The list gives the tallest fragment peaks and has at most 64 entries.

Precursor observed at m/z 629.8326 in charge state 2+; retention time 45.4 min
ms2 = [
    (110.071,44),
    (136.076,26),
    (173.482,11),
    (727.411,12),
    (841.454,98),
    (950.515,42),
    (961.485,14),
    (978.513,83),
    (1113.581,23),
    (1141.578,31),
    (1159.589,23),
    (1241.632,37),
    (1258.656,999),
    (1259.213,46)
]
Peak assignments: 727.411 (b6), 841.454 (b7), 978.513 (b8), 1141.578 (b9), 961.485 (b8-NH3), 950.515 (a8), 1113.581 (a9), 1258.656 (precursor), 110.071 (Imm-H), 136.076 (Imm-Y)
Call: TLDRQLNHYV
Probability correct: 90%
Mods: none | Chemical formula: C55H87N17O17 | Monoisotopic mass: 1257.6466 Da | Share of listed intensity explained: 92% | Cleavages seen: 4 of 9 | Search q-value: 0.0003 | Protein match: E3 SUMO-protein ligase NSE2 (NSMCE2, Q96MF7) | Species: Homo sapiens | Observed mass: 1257.651 Da | Order taken from the database: T1-L6

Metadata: Sample organism: Homo sapiens. Conditions of this sample: run type: fraction series; strain: SK-N-MC expressing HLA-A*02:01; material: cells; health: Ewing sarcoma; treatment: untreated; extract: HLA class I peptides (bb7.2 immunoprecipitation); fraction: 7. No protease was used to prepare these peptides. The data come from Orbitrap Fusion.